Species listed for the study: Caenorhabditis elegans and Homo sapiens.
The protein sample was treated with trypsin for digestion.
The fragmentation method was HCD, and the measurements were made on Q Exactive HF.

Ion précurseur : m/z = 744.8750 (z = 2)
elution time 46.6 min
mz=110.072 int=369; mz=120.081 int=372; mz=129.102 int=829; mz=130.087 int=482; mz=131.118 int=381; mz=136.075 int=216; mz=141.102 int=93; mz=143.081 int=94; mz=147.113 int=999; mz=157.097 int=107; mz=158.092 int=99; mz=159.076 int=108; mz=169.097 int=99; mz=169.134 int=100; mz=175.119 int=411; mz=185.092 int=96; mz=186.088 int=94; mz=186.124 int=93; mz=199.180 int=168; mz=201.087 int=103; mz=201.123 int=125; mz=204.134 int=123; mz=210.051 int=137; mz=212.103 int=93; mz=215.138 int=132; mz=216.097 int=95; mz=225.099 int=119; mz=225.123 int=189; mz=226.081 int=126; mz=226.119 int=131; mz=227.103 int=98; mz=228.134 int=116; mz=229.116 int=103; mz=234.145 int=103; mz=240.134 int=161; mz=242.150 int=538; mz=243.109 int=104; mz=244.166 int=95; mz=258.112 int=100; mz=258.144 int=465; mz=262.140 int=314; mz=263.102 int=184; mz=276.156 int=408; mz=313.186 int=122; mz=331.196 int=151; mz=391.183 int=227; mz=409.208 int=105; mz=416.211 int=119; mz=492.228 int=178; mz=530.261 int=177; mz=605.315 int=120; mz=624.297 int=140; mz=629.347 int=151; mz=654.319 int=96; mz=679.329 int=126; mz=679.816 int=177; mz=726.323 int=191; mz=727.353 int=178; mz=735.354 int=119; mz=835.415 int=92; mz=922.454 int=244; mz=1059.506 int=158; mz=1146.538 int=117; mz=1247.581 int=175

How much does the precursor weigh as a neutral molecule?
1487.735 Da = 2 × (m/z − 1.00728).

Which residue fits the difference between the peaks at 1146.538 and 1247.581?
The spacing of 101.043 matches threonine (T), whose residue mass is 101.048.

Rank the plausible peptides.
LQTSHSVMLTDEK (99%)

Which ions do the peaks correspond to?
147.113 (y1) | 129.102 (y1-18) | 242.150 (b2) | 130.087 (y1-17) | 258.144 (y2-18) | 276.156 (y2) | 110.072 (immonium H) | 922.454 (y8) | 391.183 (y3) | 225.123 (b2-17) | 492.228 (y4) | 530.261 (y9^2) | 679.816 (y12-17^2) | 1247.581 (y11) | 1059.506 (y9) | 624.297 (y11^2) | 215.138 (LT internal) | 679.329 (y12-18^2) | 605.315 (y5) | 225.099 (SH internal) | 1146.538 (y10) | 409.208 (y7-18^2) | 654.319 (b6) | 835.415 (y7)

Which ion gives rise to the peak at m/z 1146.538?
m/z 1146.538: y10, the last 10 residues (SHSVMLTDEK), charge 1+.

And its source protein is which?
Mannosyl-oligosaccharide glucosidase (mogs-1, Q19426, Caenorhabditis elegans), residues 234 to 246.